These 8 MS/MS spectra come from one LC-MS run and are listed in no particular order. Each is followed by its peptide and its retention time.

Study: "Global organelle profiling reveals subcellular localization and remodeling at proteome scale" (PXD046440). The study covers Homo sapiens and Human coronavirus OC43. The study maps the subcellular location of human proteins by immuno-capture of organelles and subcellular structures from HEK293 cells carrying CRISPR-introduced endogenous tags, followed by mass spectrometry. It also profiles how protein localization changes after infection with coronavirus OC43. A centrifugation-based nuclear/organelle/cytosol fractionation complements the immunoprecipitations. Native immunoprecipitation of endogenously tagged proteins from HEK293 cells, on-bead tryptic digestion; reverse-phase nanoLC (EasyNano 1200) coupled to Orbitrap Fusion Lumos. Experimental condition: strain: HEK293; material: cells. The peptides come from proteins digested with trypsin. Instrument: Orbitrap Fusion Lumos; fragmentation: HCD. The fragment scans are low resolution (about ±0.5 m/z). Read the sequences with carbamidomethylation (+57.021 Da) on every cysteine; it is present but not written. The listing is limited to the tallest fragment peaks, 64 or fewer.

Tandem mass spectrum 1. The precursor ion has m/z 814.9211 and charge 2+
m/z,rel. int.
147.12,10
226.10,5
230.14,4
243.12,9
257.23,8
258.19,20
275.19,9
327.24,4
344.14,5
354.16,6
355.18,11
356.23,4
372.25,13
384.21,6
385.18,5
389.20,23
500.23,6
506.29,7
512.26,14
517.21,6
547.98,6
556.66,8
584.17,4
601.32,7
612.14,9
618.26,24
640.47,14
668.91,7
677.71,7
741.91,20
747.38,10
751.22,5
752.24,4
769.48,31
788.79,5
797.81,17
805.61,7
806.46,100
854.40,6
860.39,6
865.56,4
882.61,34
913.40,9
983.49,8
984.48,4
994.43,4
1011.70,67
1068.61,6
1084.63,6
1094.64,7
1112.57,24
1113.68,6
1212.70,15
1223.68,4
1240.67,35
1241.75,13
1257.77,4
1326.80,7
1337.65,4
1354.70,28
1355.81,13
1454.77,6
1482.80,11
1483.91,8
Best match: RNLQQELETQNQK [high]
Fragment assignments:
- 147.12: y1+
- 243.12: a2+
- 257.23: y2-H2O+
- 258.19: y2-NH3+
- 275.19: y2+
- 372.25: y3-NH3+
- 384.21: b3+
- 389.20: y3+
- 500.23: y4-NH3+
- 506.29: b8++
- 512.26: b4+
- 517.21: y4+
- 601.32: y5-NH3+
- 618.26: y5+
- 640.47: b5+
- 741.91: b12++
- 747.38: y6+
- 769.48: b6+
- 860.39: y7+
- 865.56: b7-NH3+
- 882.61: b7+
- 983.49: a8+
- 994.43: b8-NH3+
- 1011.70: b8+
- 1084.63: a9+
- 1094.64: b9-H2O+
- 1112.57: b9+
- 1113.68: b9+ 13C
- 1212.70: a10+
- 1223.68: b10-NH3+
- 1240.67: b10+
- 1241.75: b10+ 13C
- 1326.80: a11+
- 1337.65: b11-NH3+
- 1354.70: b11+
- 1355.81: b11+ 13C
- 1482.80: b12+
- 1483.91: b12+ 13C
tR = 15.7 min

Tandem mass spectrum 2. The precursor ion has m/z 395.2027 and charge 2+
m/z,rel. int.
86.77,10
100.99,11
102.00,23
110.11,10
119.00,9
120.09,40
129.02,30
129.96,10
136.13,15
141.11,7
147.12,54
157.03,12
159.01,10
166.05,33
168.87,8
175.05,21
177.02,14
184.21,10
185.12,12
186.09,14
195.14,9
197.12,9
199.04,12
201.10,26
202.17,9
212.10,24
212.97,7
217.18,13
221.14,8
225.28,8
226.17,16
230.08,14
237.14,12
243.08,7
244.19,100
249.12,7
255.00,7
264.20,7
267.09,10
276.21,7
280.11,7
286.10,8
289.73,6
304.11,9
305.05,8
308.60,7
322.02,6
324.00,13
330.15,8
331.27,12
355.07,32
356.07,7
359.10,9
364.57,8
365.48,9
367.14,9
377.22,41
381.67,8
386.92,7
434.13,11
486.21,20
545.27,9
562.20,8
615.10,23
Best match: SSEIEPK [fairly high]
Fragment assignments:
- 129.02: y1-H2O+
- 147.12: y1+
- 157.03: b2-H2O+
- 175.05: b2+
- 226.17: y2-H2O+
- 244.19: y2+
- 276.21: a3+
- 286.10: b3-H2O+
- 304.11: b3+
- 486.21: y4+
tR = 4.8 min

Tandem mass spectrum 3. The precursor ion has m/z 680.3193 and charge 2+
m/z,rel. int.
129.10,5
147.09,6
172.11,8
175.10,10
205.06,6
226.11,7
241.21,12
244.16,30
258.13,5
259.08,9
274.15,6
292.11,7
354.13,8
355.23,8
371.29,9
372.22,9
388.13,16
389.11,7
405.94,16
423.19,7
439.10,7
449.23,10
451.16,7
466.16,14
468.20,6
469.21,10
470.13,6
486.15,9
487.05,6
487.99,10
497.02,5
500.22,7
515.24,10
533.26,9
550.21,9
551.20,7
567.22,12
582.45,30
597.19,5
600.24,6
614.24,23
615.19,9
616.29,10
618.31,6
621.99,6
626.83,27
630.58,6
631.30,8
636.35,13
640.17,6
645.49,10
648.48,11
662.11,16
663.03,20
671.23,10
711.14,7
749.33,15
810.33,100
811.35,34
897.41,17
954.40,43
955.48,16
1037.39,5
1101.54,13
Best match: NGSM[Oxidation]GSPVNQQPK [high]
Fragment assignments:
- 129.10: y1-H2O+
- 147.09: y1+
- 172.11: b2+
- 226.11: y2-H2O+
- 244.16: y2+
- 259.08: b3+
- 354.13: y3-H2O+
- 388.13: b4-H2O+
- 405.94: b4+ or y7++
- 449.23: y8++
- 500.22: y4+
- 550.21: b6+
- 597.19: y5-NH3+
- 614.24: y5+
- 615.19: y5+ 13C
- 671.23: parent-H2O++
- 810.33: y7+
- 811.35: y7+ 13C
- 897.41: y8+
- 954.40: y9+
- 955.48: y9+ 13C
- 1101.54: y10+
tR = 7.8 min

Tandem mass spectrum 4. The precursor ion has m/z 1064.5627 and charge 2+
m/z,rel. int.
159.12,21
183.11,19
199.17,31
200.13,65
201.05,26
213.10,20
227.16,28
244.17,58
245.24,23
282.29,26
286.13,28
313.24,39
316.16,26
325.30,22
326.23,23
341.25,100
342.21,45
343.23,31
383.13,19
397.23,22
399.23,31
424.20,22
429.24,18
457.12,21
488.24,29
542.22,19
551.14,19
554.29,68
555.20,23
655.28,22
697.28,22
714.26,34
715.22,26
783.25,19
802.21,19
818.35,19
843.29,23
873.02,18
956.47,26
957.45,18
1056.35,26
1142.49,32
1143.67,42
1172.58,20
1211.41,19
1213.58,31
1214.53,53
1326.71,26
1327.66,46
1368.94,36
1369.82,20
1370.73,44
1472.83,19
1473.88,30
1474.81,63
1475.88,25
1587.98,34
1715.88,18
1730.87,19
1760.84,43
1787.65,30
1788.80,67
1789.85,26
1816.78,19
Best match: AQLTQLFLASVLECPFYK [high]
Fragment assignments:
- 183.11: b2-NH3+
- 200.13: b2+
- 313.24: b3+
- 397.23: b4-NH3+
- 457.12: y3+
- 542.22: b5+
- 554.29: y4+
- 555.20: y4+ 13C
- 655.28: b6+
- 697.28: y5-NH3+
- 714.26: y5+
- 802.21: b7+
- 843.29: y6+
- 956.47: y7+
- 957.45: y7+ 13C
- 1142.49: y9+
- 1172.58: b11+
- 1213.58: y10+
- 1326.71: y11+
- 1473.88: y12+
tR = 70.8 min

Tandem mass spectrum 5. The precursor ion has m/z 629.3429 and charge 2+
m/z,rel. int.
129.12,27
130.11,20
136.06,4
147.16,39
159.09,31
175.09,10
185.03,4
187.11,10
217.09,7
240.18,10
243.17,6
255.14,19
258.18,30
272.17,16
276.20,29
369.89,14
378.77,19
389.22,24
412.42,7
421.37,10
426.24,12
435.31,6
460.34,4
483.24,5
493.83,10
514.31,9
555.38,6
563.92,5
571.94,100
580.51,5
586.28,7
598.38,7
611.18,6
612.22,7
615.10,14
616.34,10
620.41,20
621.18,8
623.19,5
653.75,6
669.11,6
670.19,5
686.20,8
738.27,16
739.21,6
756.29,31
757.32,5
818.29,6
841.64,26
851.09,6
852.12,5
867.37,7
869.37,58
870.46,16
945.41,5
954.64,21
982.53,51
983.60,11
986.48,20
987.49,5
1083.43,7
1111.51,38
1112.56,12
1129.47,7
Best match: DRPSVNSILEK [high]
Fragment assignments:
- 129.12: y1-H2O+
- 147.16: y1+
- 255.14: b2-NH3+
- 258.18: y2-H2O+
- 272.17: b2+
- 276.20: y2+
- 378.77: b7++
- 389.22: y3+
- 493.83: y9++
- 555.38: b5+
- 571.94: y10++
- 620.41: parent-H2O++
- 738.27: b7-H2O+
- 756.29: b7+
- 757.32: b7+ 13C
- 869.37: b8+
- 870.46: b8+ 13C
- 982.53: b9+
- 983.60: b9+ 13C
- 986.48: y9+
- 987.49: y9+ 13C
- 1111.51: b10+
- 1112.56: b10+ 13C
tR = 26.3 min

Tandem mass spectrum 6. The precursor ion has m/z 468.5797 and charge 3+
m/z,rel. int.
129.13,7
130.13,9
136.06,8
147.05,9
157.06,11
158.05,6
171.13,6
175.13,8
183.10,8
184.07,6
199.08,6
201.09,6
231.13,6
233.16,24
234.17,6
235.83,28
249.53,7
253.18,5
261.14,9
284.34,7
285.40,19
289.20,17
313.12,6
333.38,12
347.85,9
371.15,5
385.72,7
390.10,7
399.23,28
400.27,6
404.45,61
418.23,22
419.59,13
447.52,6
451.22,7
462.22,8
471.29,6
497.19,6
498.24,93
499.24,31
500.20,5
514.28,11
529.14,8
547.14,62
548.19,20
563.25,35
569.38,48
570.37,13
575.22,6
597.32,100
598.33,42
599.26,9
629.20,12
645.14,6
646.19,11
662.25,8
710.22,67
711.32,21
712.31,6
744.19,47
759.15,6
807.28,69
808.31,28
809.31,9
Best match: IREVVPYEENR [high]
Fragment assignments:
- 136.06: immonium Y
- 157.06: y1-H2O+
- 175.13: y1+
- 253.18: b2-NH3+
- 289.20: y2+
- 347.85: b6++
- 371.15: a3+
- 399.23: b3+
- 400.27: b3+ 13C
- 404.45: y6++
- 418.23: y3+
- 498.24: b4+
- 499.24: b4+ 13C
- 529.14: y4-H2O+
- 547.14: y4+
- 548.19: y4+ 13C
- 597.32: b5+
- 598.33: b5+ 13C
- 646.19: y10++
- 710.22: y5+
- 711.32: y5+ 13C
- 807.28: y6+
- 808.31: y6+ 13C
tR = 20.6 min

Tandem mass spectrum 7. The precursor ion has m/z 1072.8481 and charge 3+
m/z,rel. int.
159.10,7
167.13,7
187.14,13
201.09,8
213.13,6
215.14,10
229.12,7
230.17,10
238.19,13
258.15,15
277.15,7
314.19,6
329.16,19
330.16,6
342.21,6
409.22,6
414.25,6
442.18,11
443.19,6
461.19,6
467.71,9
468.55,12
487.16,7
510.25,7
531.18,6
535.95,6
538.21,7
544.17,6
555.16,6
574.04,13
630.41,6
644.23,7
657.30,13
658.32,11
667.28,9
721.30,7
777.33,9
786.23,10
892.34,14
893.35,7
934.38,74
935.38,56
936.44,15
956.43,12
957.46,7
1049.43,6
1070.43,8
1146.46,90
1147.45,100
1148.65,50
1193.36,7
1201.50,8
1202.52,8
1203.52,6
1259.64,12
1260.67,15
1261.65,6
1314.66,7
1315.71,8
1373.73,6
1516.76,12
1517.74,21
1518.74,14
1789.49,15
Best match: M[Oxidation]EPLGLEGLNMLSDPCALLPDPAVEESFR [high]
Fragment assignments:
- 277.15: b2+
- 329.16: b6++
- 409.22: y3+
- 467.71: y8++
- 487.16: b4+
- 538.21: y4+
- 544.17: b5+
- 574.04: y10++
- 630.41: y11++
- 657.30: b6+
- 667.28: y5+
- 786.23: b7+
- 934.38: y8+
- 935.38: y8+ 13C
- 956.43: b9+
- 957.46: b9+ 13C
- 1049.43: y9+
- 1070.43: b10+
- 1146.46: y10+
- 1201.50: b11+
- 1259.64: y11+
- 1314.66: b12+
- 1373.73: a13+
- 1516.76: b14+
tR = 71.6 min

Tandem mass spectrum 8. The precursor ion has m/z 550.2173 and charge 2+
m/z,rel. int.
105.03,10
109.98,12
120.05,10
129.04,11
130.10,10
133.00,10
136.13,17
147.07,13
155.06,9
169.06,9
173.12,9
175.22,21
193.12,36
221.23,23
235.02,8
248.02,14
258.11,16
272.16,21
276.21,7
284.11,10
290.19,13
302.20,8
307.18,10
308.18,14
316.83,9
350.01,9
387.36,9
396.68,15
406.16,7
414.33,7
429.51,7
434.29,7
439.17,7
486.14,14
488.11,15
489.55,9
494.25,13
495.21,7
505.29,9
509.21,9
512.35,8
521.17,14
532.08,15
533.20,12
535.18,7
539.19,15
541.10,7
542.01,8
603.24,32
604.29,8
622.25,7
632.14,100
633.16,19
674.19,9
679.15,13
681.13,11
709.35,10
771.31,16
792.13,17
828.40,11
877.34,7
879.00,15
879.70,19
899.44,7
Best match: GYSCPECAR [high]
Fragment assignments:
- 136.13: immonium Y
- 175.22: y1+
- 193.12: a2+
- 221.23: b2+
- 290.19: b3-H2O+
- 308.18: b3+
- 316.83: y5++
- 396.68: y6++
- 406.16: y3+
- 535.18: y4+
- 632.14: y5+
- 633.16: y5+ 13C
tR = 10.3 min